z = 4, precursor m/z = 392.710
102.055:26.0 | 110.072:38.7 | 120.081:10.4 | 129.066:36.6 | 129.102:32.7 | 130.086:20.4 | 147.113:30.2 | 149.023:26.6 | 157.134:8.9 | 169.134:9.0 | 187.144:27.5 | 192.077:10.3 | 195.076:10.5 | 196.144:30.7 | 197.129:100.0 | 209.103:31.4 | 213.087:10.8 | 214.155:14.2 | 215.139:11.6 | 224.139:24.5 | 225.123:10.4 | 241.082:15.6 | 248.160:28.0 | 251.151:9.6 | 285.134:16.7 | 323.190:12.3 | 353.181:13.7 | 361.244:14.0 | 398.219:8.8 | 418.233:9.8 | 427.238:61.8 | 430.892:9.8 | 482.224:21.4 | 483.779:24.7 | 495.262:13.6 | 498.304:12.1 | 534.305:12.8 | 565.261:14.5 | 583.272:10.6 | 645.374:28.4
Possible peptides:
1) QIEETLAHFHLTK with an M+1 precursor - 90%
Elemental formula: C71H111N19O21; Calculated mass: 1565.8202 Da; Bond coverage: 8 of 12; Protein match: Hexokinase-1 (HK1, P19367); Organism: Homo sapiens; Precursor neutral mass: 1566.811 Da (M+1 peak); Residues the ladder does not order: Q1-E4, A7-H8
Labelled peaks: imm(E) 102.06; imm(H) 110.07; imm(F) 120.08; y(1)-H2O 129.10; y(1)-NH3 130.09; y(1) 147.11; internal-TL-CO 187.14; internal-TL-H2O 197.13; internal-AH 209.10; a(2) 214.16; internal-TL 215.14; b(2)-H2O 224.14; b(2)-NH3 225.12; y(2) 248.16; internal-HL 251.15; internal-HF 285.13; y(5)++ 323.19; b(3)-H2O 353.18; y(3) 361.24; internal-FHL 398.22; y(7)-H2O++ 418.23; y(7)++ 427.24; b(4)-H2O 482.22; y(8)++ 483.78; y(4) 498.30; y(9)++ 534.31; b(5)-H2O 583.27; y(5) 645.37

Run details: The biological source of the sample is Homo sapiens. Experimental condition: material: prostate tissue, formalin-fixed paraffin-embedded; method: Super-SILAC spike-in standard, SAX fractionation, Q Exactive; extract: whole cell protein extract, FASP digest. Digest: trypsin. For these spectra the fragmentation method was HCD.